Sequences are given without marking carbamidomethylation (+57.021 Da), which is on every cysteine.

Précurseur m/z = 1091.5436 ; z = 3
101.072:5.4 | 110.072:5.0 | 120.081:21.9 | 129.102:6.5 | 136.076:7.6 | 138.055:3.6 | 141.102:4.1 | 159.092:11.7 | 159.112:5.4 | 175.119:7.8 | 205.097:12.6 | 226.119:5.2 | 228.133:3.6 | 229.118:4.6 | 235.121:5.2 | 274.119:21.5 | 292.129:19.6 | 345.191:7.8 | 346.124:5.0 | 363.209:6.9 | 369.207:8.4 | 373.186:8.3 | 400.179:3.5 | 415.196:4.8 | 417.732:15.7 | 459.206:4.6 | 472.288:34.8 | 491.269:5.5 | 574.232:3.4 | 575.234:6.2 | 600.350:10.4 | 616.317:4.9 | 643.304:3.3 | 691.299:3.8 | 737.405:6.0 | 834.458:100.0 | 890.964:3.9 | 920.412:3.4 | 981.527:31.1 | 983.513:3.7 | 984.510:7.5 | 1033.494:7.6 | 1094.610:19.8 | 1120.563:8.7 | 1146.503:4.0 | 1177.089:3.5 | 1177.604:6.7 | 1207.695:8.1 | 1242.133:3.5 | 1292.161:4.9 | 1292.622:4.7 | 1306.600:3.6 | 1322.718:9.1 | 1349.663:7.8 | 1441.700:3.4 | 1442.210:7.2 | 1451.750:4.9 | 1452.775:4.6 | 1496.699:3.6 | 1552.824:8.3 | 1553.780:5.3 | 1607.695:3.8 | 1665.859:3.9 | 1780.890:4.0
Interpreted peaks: 175.119 [y1 +R], 472.288 [y4 +PLS], 600.350 [y5 +Q], 737.405 [y6 +H], 369.207 [y6²⁺], 834.458 [y7 +P], 417.732 [y7²⁺], 981.527 [y8 +F], 491.269 [y8²⁺], 1094.610 [y9 +L], 1207.695 [y10 +I], 1322.718 [y11 +D], 1451.750 [y12 +E], 1552.824 [y13 +T], 890.964 [y15²⁺ +DL], 1120.563 [y18²⁺ +CLW], 1441.700 [y24²⁺], 205.097 [b2 +FG], 292.129 [b3 +S], 691.299 [b7], 920.412 [b9 +TQ], 1033.494 [b10 +L], 1306.600 [b12 +CL], 1607.695 [b14 +WD], 228.133 [y4-NH3²⁺], 274.119 [b3-H2O], 373.186 [b4-H2O], 226.119 [internal-QP], 229.118 [internal-DL], 235.121 [internal-PH], 346.124 [internal-TED], 400.179 [internal-VGQD], 415.196 [internal-LWD], 459.206 [internal-DLTE], 101.072 [Imm-Q], 110.072 [Imm-H], 120.081 [Imm-F], 159.092 [Imm-W], 1442.210 [y24²⁺+i]
Proposed sequence: FGSVGQDTQLCLWDLTEDILFPHQPLSR 0.99
Modifications: only the fixed ones
Molecular formula: C147H222N38O45S
Calculated monoisotopic mass: 3271.5972 Da
Precursor error: +3.6 ppm
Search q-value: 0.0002

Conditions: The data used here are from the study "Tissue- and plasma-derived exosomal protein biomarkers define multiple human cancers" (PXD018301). Species in the dataset: Homo sapiens and Mus musculus. Sample details: strain: 4T1 (breast cancer cell line); material: exosomes from cell culture supernatant; extract: sequential ultracentrifugation, tryptic digest. The protease here was trypsin. Precursor fragmentation: HCD.